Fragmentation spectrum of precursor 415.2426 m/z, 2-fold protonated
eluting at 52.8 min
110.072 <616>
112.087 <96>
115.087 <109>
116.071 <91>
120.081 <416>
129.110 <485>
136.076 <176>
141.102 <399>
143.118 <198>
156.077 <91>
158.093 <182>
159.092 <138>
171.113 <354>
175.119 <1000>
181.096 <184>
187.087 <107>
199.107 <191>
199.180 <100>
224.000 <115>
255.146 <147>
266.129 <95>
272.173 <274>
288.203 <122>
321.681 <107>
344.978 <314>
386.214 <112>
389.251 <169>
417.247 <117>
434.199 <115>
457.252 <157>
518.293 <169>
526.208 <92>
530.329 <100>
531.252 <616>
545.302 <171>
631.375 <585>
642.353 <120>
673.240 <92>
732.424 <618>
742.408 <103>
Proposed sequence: PTLETLR [0.99]
Modified residues: none | Elemental formula: C36H64N10O12 | Precursor error: +0.2 ppm | Matched intensity: 39% | Bonds covered: 6 of 6 | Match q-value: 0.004 | From protein: Probable phospholipid-transporting ATPase IIA (ATP9A, O75110) | Observed mass: 828.471 Da | Stretches of unproven order: none
Ions assigned:
110.072 <616> none
112.087 <96> R-NH3 immonium
115.087 <109> none
116.071 <91> none
120.081 <416> none
129.110 <485> none
136.076 <176> none
141.102 <399> none
143.118 <198> none
156.077 <91> none
158.093 <182> y1-NH3
159.092 <138> none
171.113 <354> a2
175.119 <1000> y1
181.096 <184> b2-H2O
187.087 <107> none
199.107 <191> b2
199.180 <100> none
224.000 <115> none
255.146 <147> none
266.129 <95> none
272.173 <274> none
288.203 <122> y2
321.681 <107> none
344.978 <314> none
386.214 <112> none
389.251 <169> y3
417.247 <117> none
434.199 <115> none
457.252 <157> none
518.293 <169> y4
526.208 <92> none
530.329 <100> none
531.252 <616> none
545.302 <171> none
631.375 <585> y5
642.353 <120> none
673.240 <92> none
732.424 <618> y6
742.408 <103> none

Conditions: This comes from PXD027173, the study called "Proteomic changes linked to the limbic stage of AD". Source organism: Homo sapiens. Sample details: material: brain tissue, entorhinal cortex; clinical group: Alzheimer's disease (Braak stage III-IV); extract: NAS-d3 chemical acetylation, unenriched peptides (global proteome and acetylome). Proteins were subjected to digestion with trypsin. The measurements used Q Exactive HF as the mass spectrometer and HCD for fragmentation.